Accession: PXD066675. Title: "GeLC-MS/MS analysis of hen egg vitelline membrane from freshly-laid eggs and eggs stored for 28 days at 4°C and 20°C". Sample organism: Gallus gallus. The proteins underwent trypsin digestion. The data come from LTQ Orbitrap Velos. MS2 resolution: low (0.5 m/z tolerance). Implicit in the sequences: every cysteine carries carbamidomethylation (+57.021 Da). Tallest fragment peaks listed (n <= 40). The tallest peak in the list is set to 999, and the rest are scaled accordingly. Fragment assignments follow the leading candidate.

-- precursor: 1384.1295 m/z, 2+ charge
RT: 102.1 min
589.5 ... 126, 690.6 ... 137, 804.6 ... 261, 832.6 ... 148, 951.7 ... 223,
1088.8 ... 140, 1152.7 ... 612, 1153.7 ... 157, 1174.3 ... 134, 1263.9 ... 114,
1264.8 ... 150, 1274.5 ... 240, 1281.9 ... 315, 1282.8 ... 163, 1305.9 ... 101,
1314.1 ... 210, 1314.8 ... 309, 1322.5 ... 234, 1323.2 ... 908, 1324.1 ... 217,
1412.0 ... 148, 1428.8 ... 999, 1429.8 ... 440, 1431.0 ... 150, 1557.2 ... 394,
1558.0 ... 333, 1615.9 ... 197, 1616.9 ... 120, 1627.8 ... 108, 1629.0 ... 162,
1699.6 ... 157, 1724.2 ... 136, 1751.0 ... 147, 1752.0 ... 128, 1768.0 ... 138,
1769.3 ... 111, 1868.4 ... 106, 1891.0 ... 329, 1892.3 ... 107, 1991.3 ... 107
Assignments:
y5	589.5
y6 +T	690.6
y7 +N	804.6
y8 +F	951.7
y10 +SN	1152.7
y11 +E	1281.9
y12 +F	1428.8
y13 +K	1557.2
y18++	1088.8
y20++ +GN	1174.3
y22++ +SL	1274.5
b14	1615.9
y11-NH3	1264.8
y10 isotope	1153.7
y11 isotope	1282.8
y12 isotope	1429.8
b14 isotope	1616.9
First choice: GYSLGNW[+31.9898]VCAAKFESNFNTQATNR - 75%; else none of these - 25%